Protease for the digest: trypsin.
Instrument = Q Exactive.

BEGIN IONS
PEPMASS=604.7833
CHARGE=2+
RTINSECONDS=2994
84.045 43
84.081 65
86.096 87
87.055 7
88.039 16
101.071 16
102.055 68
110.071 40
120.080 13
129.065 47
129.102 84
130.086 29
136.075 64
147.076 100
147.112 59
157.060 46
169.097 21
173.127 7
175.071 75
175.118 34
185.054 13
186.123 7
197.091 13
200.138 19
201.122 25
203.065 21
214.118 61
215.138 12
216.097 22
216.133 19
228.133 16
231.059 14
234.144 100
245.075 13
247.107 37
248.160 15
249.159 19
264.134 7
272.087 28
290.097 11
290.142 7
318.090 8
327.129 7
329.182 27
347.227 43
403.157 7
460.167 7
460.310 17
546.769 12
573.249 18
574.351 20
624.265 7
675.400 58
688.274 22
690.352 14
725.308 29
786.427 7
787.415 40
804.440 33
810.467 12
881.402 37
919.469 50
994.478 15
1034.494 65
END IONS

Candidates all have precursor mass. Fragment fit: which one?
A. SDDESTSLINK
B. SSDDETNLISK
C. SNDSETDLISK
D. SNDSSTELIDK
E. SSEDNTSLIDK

B (SSDDETNLISK). For the b and y ions, the match counts are 5 for A, 11 for B, 4 for C, 1 for D and 3 for E.

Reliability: very high
Fragment assignments: 147.11 y1, 234.14 y2, 347.23 y3, 460.31 y4, 574.35 y5, 675.40 y6, 804.44 y7, 919.47 y8, 1034.49 y9, 175.07 b2, 290.10 b3, 129.10 y1-H2O, 130.09 y1-NH3, 216.13 y2-H2O, 786.43 y7-H2O, 787.42 y7-NH3, 157.06 b2-H2O, 272.09 b3-H2O, 147.08 a2, 173.13 int. IS-CO, 185.05 int. SD-H2O, 200.14 int. NL-CO, 201.12 int. IS, 203.07 int. SD, 216.10 int. TN, 228.13 int. NL, 231.06 int. DD, 245.08 int. DE, 318.09 int. SDD, 329.18 int. TNL, 460.17 int. DETN, 84.05 imm E-H2O, 84.08 imm K-NH3, 86.10 imm L/I, 87.06 imm N, 88.04 imm D, 102.06 imm E